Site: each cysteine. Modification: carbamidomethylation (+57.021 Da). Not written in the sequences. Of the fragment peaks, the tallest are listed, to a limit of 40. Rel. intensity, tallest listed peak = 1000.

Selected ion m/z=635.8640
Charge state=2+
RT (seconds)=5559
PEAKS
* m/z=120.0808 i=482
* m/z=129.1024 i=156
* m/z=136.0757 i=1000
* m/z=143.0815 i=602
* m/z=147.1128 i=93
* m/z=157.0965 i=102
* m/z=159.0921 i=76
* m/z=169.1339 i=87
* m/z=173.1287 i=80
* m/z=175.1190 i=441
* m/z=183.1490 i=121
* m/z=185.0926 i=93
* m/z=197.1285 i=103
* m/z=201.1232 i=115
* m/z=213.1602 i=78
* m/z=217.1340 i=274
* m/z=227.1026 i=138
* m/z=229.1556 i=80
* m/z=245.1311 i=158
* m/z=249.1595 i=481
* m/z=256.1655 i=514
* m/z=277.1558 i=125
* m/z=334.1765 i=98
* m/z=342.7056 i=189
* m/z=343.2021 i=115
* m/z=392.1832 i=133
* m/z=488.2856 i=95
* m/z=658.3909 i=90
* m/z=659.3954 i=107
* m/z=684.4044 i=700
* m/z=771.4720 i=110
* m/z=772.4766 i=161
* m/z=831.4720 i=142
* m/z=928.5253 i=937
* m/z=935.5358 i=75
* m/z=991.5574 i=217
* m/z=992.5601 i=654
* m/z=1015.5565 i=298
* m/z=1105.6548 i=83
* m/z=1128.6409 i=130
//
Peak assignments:
* 175.12 = y1
* 488.29 = y4
* 684.40 = y6
* 342.71 = y6^2
* 831.47 = y7
* 928.53 = y8
* 1015.56 = y9
* 1128.64 = y10
* 143.08 = b1
* 256.17 = b2
* 157.10 = int SP-CO
* 169.13 = int PV-CO
* 173.13 = int LS-CO
* 185.09 = int SP
* 197.13 = int PV
* 201.12 = int LS
* 120.08 = immonium F
Candidate: [Carbamyl]-VLSPFPVVVDR, probability 85%
Mods: carbamylation on the N-terminus | Elemental formula: C59H95N15O16 | Error: +4.2 ppm | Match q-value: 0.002 | Neutral mass: 1269.713 Da

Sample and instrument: Sample species: Sporothrix sp. The proteins underwent trypsin digestion. Spectra were acquired by HCD fragmentation; the instrument was Orbitrap Exploris 480.